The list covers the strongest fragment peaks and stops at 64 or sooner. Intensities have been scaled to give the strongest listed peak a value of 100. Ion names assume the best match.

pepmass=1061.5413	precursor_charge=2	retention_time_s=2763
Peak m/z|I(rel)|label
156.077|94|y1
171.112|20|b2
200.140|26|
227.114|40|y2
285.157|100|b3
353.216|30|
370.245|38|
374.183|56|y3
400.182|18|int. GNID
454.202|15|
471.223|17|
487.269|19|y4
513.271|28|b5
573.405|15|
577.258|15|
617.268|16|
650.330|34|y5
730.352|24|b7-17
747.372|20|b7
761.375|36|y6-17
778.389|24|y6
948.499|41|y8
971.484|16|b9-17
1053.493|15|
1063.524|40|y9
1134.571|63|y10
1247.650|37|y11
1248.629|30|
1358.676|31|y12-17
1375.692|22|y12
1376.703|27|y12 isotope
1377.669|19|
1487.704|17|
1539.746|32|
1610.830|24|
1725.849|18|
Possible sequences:
- LGNIDAYQLADGIQYIFAH: almost certain, 99%
Mods: none
Elemental formula: C98H144N24O29
Precursor mass error: +7.0 ppm
Share of listed intensity explained: 71%
Backbone bonds with an ion: 14 of 18
Peptide ends: one end was not made by the enzyme
Order taken from the database: L1-G2, I4-D5, A6-Y7, G12-I13

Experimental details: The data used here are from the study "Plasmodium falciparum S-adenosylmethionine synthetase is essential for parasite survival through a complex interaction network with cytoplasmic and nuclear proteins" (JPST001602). Digestion enzyme: trypsin. Frag. method: HCD.